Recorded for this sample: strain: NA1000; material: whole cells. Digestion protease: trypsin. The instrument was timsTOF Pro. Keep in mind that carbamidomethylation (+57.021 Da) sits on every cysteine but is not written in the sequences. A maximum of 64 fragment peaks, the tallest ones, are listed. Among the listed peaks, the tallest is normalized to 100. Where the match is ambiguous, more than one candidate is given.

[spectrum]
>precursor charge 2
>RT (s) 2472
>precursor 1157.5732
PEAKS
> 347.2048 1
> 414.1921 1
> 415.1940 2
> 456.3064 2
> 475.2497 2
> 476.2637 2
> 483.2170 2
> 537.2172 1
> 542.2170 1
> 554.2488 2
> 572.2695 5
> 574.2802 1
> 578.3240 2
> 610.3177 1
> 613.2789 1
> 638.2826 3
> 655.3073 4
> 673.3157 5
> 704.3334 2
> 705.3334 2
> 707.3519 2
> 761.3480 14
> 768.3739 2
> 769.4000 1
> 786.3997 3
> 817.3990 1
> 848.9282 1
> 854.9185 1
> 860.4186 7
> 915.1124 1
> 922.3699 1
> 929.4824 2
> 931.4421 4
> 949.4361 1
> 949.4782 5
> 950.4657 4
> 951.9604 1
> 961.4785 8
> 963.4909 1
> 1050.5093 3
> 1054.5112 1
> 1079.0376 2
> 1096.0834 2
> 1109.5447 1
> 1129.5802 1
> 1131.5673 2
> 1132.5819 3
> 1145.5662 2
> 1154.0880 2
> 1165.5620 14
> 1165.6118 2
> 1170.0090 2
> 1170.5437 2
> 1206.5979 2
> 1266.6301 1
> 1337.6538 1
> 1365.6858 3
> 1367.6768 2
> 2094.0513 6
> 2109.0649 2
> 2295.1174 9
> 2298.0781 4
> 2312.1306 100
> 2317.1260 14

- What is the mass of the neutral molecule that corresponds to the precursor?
  Multiplying (m/z − 1.00728) by 2 gives a neutral mass of 2313.132 Da.

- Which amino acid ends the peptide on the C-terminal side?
  R, arginine.

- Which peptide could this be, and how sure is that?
  ASANDITLYTVGFTVGNDQTAR
Match confidence: 99%

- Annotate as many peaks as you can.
  347.20  y3
554.25  b6-H2O
572.27  b6
574.28  y11-H2O^2
655.31  b7-H2O
673.32  b7
704.33  y6
761.35  y7
786.40  b8
860.42  y8
931.44  b9-H2O
949.48  b9
961.48  y9
1050.51  b10
1131.57  b11-H2O
1165.56  y11
1206.60  b12
1365.69  y13

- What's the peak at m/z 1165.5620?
  For m/z 1165.5620, the assignment is y11: the last 11 residues (GFTVGNDQTAR), charge 1+.

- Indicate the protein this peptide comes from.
  TadG/vWA-family protein CpaL (cpaL, A0A0H3C404), residues 565 to 586.

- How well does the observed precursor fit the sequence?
  The calculated m/z is 1157.5691, so the error is +3.5 ppm.